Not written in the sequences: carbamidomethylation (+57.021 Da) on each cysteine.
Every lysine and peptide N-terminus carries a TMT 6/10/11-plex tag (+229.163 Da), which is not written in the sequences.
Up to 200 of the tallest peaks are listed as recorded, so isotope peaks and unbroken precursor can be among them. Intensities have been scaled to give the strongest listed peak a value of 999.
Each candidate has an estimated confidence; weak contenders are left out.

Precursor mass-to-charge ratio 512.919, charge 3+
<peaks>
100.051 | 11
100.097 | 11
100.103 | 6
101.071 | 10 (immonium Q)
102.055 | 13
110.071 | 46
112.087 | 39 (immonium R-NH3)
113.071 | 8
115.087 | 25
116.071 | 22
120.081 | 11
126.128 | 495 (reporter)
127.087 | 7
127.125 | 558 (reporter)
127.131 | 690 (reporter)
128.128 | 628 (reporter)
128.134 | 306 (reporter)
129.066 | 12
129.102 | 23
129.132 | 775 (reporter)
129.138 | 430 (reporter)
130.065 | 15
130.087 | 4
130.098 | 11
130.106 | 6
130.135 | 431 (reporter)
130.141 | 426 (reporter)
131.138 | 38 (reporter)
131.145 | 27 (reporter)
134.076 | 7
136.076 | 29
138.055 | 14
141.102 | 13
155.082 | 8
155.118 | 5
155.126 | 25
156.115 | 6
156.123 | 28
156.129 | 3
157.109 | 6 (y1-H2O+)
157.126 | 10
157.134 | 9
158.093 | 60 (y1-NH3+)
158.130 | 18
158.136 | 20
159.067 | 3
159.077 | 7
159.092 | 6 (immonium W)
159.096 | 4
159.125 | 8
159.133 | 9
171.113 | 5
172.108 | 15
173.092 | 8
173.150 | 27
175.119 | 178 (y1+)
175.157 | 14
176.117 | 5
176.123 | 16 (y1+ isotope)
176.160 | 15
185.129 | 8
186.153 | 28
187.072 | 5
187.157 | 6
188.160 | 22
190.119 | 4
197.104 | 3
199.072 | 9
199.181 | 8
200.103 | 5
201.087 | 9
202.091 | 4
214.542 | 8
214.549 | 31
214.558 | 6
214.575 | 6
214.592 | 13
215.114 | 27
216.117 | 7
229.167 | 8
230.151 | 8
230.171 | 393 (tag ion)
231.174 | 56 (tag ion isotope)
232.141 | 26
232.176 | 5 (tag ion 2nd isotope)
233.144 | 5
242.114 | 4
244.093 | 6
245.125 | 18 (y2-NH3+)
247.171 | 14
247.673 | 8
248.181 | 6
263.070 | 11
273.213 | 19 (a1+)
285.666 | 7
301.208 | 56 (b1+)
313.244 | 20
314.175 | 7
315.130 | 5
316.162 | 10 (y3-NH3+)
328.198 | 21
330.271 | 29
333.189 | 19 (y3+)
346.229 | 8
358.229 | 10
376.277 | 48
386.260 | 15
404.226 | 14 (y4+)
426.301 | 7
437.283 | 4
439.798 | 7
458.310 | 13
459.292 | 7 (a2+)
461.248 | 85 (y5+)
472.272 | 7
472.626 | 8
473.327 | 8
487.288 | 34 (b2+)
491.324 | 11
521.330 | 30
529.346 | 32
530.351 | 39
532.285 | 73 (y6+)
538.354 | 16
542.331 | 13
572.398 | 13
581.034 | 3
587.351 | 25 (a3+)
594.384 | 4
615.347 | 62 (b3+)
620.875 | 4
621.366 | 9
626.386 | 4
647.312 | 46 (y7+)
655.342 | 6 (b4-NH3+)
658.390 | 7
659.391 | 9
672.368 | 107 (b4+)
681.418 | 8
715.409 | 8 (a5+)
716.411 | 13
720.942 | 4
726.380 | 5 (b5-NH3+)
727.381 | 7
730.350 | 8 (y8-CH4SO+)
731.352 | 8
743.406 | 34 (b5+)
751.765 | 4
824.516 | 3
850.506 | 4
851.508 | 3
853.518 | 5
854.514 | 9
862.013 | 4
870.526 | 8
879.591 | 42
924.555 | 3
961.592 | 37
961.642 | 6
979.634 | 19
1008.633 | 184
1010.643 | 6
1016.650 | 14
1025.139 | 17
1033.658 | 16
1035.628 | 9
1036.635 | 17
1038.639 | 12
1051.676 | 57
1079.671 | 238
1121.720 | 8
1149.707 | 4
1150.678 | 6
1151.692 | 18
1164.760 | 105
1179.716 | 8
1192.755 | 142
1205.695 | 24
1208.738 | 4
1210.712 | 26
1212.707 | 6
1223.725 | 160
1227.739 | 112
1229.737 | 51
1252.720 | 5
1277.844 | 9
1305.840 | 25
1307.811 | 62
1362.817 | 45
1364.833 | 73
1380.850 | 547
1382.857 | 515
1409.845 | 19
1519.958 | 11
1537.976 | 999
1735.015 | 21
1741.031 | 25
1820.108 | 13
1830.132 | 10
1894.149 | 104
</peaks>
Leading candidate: AWQGAM[Oxidation]DAGAASR
Confidence: probable
Could also be: none in contention
Elemental formula: C61[13C]4H102N19[15N]O21S; Calculated monoisotopic mass: 1535.7354 Da; Bonds covered: 11 of 12; Source protein: Scaffold attachment factor B2 (SAFB2, Q14151); Location: 861-873; Organism: Homo sapiens; Observed mass: 1535.735 Da; Order taken from the database: A11-S12

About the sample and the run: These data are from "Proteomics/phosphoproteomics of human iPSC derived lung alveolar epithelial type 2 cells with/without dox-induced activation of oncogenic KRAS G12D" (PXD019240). Derived from Homo sapiens. Sample details: strain: iPSC line with NKX2-1 GFP and SFTPC tdTomato reporters; material: iPSC-derived alveolar epithelial type 2 cells; genotype: doxycycline-inducible KRAS G12D in AAVS1; extract: whole proteome; tmt mix: doxycycline vs vehicle. Digestion of the proteins employed trypsin. MS used: Q Exactive HF-X. The software merged each recognised isotope cluster into one peak at charge 1.